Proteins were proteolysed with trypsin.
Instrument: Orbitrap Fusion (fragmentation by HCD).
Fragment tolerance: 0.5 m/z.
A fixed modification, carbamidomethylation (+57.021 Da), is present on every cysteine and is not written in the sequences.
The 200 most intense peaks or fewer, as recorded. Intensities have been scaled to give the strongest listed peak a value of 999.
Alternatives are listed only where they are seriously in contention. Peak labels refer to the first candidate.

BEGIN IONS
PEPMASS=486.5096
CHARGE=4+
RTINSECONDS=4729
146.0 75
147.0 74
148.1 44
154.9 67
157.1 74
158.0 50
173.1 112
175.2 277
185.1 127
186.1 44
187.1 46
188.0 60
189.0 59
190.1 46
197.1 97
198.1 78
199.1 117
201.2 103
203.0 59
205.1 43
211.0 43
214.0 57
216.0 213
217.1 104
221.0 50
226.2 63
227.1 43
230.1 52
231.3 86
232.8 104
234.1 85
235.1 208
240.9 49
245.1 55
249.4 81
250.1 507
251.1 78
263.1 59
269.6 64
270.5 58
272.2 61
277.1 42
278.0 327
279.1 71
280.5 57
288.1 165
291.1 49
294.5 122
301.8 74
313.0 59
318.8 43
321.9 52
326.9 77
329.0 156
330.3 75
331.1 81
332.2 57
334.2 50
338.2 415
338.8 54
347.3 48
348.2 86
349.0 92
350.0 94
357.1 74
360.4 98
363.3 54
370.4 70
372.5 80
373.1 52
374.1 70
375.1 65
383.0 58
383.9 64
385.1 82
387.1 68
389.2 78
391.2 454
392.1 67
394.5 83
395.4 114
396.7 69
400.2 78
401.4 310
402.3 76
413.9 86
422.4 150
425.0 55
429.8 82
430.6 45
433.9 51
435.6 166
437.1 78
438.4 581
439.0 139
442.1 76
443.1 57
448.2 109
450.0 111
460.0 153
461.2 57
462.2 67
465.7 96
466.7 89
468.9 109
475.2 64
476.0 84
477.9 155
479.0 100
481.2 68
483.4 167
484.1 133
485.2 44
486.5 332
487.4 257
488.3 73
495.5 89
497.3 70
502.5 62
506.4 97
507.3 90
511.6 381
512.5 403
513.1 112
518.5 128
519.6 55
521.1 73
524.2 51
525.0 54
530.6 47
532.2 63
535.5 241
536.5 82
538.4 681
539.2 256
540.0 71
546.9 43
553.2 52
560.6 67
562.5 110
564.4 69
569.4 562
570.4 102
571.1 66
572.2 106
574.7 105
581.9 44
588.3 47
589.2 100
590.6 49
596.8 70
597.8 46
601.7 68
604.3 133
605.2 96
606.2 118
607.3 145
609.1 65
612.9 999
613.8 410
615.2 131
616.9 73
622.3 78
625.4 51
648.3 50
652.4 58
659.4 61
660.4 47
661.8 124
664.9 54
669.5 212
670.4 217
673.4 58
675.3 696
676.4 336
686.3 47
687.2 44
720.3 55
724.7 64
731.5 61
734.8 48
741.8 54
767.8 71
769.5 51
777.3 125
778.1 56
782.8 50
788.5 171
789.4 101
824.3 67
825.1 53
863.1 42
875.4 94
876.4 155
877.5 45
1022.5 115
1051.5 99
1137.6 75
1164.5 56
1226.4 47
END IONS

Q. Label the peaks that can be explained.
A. y10^2 at 612.9, y5 at 675.3, y4 at 538.4, y7^2 at 438.4, y9^2 at 569.4, a2 at 250.1, b3 at 391.2, y5^2 at 338.2, y8^2 at 511.6, y5+i at 676.4, b2 at 278.0, y3 at 401.4, y1 at 175.2, y4+i at 539.2, y11^2 at 669.5, y6 at 788.5, y2 at 288.1, y13^2 at 777.3, y3^2 at 201.2, b5-17 at 589.2, y7 at 875.4, y3+i at 402.3, y9 at 1137.6, b3+i at 392.1, b5-18 at 588.3

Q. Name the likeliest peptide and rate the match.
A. NYISQLSDFSIHHILR
Conf.: high

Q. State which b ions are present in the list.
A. b2 and b3.